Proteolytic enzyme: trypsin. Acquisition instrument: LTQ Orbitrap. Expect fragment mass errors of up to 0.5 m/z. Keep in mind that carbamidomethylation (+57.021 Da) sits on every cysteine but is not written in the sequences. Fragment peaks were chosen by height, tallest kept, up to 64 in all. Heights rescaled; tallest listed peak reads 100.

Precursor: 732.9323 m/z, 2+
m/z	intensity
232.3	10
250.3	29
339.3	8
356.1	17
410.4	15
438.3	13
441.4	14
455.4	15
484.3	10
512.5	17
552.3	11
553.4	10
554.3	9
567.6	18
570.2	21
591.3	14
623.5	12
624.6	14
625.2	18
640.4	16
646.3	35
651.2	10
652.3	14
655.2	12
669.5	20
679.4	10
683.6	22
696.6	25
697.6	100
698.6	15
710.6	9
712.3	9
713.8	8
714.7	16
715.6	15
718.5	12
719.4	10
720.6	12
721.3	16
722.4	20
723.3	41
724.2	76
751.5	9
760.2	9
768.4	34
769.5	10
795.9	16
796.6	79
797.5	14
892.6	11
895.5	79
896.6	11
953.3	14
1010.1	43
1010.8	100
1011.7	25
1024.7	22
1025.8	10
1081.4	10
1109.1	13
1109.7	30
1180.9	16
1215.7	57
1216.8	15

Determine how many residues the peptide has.
The peptide has 15 residues.

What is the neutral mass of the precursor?
From (m/z − 1.00728) × 2 we get 1463.850 Da.

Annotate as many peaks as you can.
250.3 = y2 +PK[Label:13C(6)]; 441.4 = y4 +GK[Label:13C(6)]; 512.5 = y5 +A; 640.4 = y6 +Q; 697.6 = y7 +G; 796.6 = y8 +V; 895.5 = y9 +V; 1010.8 = y10 +D; 1109.7 = y11 +V; 1180.9 = y12 +A; 655.2 = y13++ +Q; 683.6 = y14++ +G; 356.1 = b4; 455.4 = b5 +V; 570.2 = b6 +D; 669.5 = b7 +V; 768.4 = b8 +V; 1024.7 = b11 +GQA; 1215.7 = b13 +GK[Label:13C(6)]; 232.3 = y2-H2O; 623.5 = y6-NH3; 339.3 = b4-NH3; 438.3 = b5-NH3; 552.3 = b6-H2O; 652.3 = b7-NH3; 751.5 = b8-NH3; 724.2 = precursor-H2O++; 698.6 = y7 13C; 769.5 = b8 13C; 797.5 = y8 13C; 896.6 = y9 13C; 1011.7 = y10 13C; 1025.8 = b11 13C; 1216.8 = b13 13C

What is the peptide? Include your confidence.
* VGQAVDVVGQAGK[Label:13C(6)]PK[Label:13C(6)] 99%